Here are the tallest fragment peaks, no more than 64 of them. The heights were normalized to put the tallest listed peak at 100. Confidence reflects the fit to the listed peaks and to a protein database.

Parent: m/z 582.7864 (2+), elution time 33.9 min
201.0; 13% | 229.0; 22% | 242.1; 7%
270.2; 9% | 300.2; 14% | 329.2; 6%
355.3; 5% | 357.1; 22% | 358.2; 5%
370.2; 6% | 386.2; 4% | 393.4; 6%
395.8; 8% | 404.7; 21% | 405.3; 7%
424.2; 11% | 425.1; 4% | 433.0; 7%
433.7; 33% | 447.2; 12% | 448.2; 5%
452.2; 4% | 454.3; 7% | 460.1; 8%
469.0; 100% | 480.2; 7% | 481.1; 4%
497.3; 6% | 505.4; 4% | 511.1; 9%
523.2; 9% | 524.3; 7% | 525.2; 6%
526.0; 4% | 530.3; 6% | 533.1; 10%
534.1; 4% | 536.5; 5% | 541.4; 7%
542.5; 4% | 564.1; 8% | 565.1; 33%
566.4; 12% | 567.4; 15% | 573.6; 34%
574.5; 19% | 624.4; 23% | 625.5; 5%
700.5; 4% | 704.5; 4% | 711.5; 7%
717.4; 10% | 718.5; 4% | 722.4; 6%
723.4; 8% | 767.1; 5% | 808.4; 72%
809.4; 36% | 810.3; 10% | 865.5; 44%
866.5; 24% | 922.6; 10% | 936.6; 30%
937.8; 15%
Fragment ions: 229.0 [b2] | 300.2 [b3] | 329.2 [a4] | 357.1 [b4] | 358.2 [b4 iso1] | 393.4 [y3] | 404.7 [y8(2+)] | 433.7 [y9(2+)] | 454.3 [b5] | 469.0 [y10(2+)] | 480.2 [y4] | 523.2 [b6-H2O] | 541.4 [b6] | 567.4 [y5] | 573.6 [precursor-H2O(2+)] | 624.4 [y6] | 625.5 [y6 iso1] | 711.5 [y7] | 808.4 [y8] | 809.4 [y8 iso1] | 865.5 [y9] | 866.5 [y9 iso1] | 936.6 [y10] | 937.8 [y10 iso1]
Ranking:
* DLAGPSGSSFAR	almost certain
Molecular formula: C49H77N15O18; Mass error: +1.0 ppm; Share of listed intensity explained: 64%; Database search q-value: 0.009

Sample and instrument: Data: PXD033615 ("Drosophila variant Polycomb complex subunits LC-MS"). Sample details: organism: Drosophila melanogaster; material: embryo nuclear extract; time: 12 to 24 h embryos; treatment: bait Pcl; genotype: BioTAP-tagged transgenic line; method: BioTAP-XL affinity purification. enzyme=trypsin. The method of fragmentation was CID. Fragment m/z values are accurate only to about 0.5.